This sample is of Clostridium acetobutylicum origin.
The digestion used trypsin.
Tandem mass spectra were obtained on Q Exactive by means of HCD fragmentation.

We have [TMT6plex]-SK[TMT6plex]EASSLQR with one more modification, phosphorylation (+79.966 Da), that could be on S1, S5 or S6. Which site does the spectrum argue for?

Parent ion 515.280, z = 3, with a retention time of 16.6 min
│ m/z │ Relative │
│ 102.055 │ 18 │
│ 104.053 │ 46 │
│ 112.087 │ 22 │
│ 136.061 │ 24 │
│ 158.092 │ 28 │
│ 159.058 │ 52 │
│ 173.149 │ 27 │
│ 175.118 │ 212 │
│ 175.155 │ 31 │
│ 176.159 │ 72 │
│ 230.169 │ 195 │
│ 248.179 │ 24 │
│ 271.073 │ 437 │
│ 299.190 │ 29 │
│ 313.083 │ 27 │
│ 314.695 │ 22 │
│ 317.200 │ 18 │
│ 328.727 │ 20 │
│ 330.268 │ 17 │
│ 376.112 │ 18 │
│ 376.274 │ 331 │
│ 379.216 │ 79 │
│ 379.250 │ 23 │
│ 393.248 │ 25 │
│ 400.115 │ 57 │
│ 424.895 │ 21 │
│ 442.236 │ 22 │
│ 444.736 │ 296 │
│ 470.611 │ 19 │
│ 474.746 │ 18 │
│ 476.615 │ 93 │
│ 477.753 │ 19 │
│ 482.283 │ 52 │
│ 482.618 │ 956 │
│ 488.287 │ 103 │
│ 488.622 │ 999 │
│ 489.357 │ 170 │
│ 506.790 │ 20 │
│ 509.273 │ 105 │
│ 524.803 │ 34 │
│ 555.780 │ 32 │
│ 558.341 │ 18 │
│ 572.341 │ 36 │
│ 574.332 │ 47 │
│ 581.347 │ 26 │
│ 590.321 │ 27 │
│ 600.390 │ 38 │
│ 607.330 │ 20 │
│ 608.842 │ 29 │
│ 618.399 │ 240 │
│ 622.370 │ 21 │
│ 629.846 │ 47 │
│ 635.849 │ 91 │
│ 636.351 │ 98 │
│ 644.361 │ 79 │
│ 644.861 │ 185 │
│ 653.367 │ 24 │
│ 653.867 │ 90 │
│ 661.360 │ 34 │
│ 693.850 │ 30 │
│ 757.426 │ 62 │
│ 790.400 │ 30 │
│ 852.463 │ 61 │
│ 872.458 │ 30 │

The location is S1: [TMT6plex]-S[Phospho]K[TMT6plex]EASSLQR. Fits S1, not S5: y8++ at 574.332, y6 at 661.360 and y7 at 790.400. With the modification on S1 there is a fit to y8++ at 574.332, y6 at 661.360 and y7 at 790.400; with it on S6 there is not.

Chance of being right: 99%
Peaks accounted for: 102.06 = imm(E), 112.09 = imm(R-NH3), 158.09 = y1-NH3, 175.12 = y1, 230.17 = tag ion, 328.73 = b2-H3PO4++, 393.25 = b3-H3PO4++, 442.24 = b3++, 477.75 = b4++, 482.62 = precursor-H3PO4+++, 509.27 = precursor-H2O+++, 555.78 = b6-H2O++, 558.34 = int K[TMT6plex]EA, 572.34 = b7-H3PO4++, 574.33 = y8++, 590.32 = y5, 661.36 = y6, 790.40 = y7